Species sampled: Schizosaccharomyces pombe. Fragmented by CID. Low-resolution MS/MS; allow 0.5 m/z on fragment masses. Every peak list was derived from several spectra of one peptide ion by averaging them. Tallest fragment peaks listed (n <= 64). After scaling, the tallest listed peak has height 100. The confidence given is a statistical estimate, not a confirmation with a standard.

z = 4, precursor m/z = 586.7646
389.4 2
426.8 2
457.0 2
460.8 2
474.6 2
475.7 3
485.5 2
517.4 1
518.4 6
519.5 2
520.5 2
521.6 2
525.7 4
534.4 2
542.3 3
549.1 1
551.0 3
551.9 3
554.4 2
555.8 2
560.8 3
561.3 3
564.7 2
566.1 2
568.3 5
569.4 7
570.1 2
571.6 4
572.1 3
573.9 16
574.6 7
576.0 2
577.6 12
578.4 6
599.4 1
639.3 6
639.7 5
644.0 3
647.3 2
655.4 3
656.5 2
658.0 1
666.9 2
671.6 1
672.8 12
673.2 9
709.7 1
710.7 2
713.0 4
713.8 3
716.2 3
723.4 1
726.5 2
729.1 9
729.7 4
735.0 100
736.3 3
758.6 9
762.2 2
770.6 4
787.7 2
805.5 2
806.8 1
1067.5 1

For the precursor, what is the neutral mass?
Result 2343.029 Da; calc: (m/z − 1.00728) × 4.

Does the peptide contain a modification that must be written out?
No, there is none to report.

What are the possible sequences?
* AAGESNKFDFLESYENEKEH | confident

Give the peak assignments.
y18 3+ (735.0), y9-H2O 2+ (573.9), y16 3+ (672.8), y19 3+ (758.6), y18-H2O 3+ or y18-NH3 3+ (729.1), y11 2+ (713.0), y4 (542.3), b12 2+ (655.4), b10 2+ (534.4)

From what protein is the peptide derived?
ATP synthase subunit H, mitochondrial (atp14, O59673), residues 84 to 103.

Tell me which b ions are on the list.
b10 and b12.